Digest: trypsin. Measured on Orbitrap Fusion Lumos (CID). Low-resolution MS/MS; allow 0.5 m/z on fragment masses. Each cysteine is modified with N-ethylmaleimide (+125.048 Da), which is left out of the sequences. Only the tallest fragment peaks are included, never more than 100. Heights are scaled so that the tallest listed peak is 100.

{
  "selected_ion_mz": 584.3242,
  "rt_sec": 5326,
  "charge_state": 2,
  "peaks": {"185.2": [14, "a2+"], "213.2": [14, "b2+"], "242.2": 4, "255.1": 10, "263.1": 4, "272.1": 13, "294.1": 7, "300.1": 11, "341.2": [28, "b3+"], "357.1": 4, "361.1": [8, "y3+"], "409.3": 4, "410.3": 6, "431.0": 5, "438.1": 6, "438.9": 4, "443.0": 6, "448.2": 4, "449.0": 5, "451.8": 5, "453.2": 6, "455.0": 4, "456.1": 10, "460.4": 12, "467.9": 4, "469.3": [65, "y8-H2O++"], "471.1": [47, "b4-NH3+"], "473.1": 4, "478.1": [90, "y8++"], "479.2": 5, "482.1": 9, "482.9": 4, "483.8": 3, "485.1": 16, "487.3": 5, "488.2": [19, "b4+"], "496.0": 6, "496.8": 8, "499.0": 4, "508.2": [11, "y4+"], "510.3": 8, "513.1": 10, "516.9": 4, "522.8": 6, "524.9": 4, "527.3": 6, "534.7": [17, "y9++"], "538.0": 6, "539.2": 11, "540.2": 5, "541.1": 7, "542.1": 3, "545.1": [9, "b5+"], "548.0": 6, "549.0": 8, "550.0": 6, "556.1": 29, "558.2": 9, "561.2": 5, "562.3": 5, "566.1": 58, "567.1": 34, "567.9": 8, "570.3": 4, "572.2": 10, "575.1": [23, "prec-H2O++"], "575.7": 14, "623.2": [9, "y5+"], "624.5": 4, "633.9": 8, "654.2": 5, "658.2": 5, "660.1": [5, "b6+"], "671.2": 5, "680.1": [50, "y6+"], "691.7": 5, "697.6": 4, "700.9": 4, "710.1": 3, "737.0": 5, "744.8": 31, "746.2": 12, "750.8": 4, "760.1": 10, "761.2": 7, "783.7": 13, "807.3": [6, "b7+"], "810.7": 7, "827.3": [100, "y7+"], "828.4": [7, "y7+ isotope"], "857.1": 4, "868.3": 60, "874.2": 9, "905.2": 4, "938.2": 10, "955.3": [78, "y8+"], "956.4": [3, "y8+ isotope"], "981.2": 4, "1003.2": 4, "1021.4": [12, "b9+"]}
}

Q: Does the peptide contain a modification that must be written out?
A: Modifications to report: none.

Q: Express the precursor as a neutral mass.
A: Evaluating 2 × (m/z − 1.00728) gives 1166.634 Da.

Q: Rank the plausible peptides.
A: VLQFGDFTLK - very strong, 99%

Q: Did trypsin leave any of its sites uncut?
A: Count: 0.

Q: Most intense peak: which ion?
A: m/z 827.3 is labelled y7+, which refers to the last 7 residues (FGDFTLK), charge 1+.

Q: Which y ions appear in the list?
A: y3, y4, y5, y6, y7, y8 and y9.